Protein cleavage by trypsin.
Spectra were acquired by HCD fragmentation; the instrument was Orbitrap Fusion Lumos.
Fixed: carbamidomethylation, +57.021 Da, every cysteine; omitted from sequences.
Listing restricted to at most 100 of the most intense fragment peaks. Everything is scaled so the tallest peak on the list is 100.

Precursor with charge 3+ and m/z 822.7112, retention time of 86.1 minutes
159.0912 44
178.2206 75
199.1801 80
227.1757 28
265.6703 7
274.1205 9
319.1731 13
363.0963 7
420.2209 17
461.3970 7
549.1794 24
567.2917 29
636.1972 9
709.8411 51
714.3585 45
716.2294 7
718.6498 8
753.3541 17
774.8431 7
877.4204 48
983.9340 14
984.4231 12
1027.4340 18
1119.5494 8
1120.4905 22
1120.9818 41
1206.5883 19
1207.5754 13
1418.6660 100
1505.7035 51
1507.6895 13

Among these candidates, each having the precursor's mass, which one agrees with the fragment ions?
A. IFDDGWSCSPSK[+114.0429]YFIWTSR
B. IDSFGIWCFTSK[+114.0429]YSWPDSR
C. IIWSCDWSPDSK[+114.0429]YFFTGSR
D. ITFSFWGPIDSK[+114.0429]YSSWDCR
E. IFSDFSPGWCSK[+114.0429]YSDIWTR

Answer: C
The number of matched b and y ions is 0 for A, 0 for B, 15 for C, 0 for D and 0 for E.

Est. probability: 99%
Assigned peaks: 319.1731 is y3 +GSR; 420.2209 is y4 +T; 567.2917 is y5 +F; 714.3585 is y6 +F; 877.4204 is y7 +Y; 1119.5494 is y8 +K[+114.0429]; 1206.5883 is y9 +S; 1418.6660 is y11 +PD; 709.8411 is y11++; 1505.7035 is y12 +S; 753.3541 is y12++; 983.9340 is y15++ +CDW; 1027.4340 is y16++ +S; 1120.4905 is y17++ +W; 227.1757 is b2 +II; 199.1801 is a2; 274.1205 is int. WS; 363.0963 is int. SCD; 549.1794 is int. WSCD; 159.0912 is immonium W